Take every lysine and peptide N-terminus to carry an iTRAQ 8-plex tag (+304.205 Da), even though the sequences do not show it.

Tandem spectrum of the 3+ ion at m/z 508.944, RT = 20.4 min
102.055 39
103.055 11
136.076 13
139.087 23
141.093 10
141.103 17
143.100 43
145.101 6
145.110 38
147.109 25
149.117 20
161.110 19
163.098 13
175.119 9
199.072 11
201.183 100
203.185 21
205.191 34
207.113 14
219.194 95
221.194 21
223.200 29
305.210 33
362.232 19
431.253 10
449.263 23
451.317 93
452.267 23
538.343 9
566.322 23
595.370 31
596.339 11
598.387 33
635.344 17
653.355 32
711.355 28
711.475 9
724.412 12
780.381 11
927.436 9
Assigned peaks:
  102.06 immonium E
  305.21 whole tag
  362.23 b1+
  431.25 b2-H2O+
  449.26 b2+
  451.32 y1+
  596.34 b3+
  598.39 y2+
  711.36 b4+
  780.38 b5-H2O+
  927.44 b6+
Match: GSFDSEFK
Posterior probability: 99%
Formula: C55[13C]14H105N15[15N]2O21
Matched intensity: 30%
Bonds covered: 6 of 7
Protein's organism: Acanthochromis polyacanthus
Neutral mass: 1523.810 Da
Residues whose order the peaks leave open: S5-E6

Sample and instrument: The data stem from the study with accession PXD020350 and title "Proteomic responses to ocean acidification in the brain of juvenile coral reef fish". Taxon: Acanthochromis polyacanthus. Sample conditions: material: whole brain; time: juvenile, 5 weeks old; extract: protein, tryptic peptides, SCX fractionated; mixed channels: control and elevated CO2 (short-term, long-term, inter-generational) for sensitive and tolerant parental phenotypes. Peptides were produced with trypsin as the protease. Spectra were acquired on Q Exactive HF.